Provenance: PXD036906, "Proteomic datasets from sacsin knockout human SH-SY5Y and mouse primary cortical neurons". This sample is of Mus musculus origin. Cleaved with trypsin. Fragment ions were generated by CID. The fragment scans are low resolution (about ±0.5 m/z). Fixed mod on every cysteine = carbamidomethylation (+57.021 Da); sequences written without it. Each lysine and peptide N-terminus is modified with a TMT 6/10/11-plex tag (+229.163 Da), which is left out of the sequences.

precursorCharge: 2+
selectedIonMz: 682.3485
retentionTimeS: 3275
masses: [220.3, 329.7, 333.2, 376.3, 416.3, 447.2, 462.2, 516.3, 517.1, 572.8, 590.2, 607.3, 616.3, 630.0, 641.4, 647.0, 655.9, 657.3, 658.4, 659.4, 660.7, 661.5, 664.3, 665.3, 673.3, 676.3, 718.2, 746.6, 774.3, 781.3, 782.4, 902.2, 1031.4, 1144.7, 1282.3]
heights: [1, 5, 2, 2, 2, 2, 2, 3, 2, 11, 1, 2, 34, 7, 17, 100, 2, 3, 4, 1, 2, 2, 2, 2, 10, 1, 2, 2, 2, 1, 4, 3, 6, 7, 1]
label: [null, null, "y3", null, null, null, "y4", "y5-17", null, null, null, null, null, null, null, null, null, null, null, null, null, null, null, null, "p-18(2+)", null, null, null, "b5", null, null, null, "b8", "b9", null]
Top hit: SVTEQGAELSN - secure
Modified residues: only the fixed ones | Calculated mass: 1362.6830 Da | Precursor error: -0.4 ppm | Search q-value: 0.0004 | Measured neutral mass: 1362.682 Da | Termini: one end was not made by the enzyme | Order not fixed by the main ion series: S1-Q5, G6-A7, S10-N11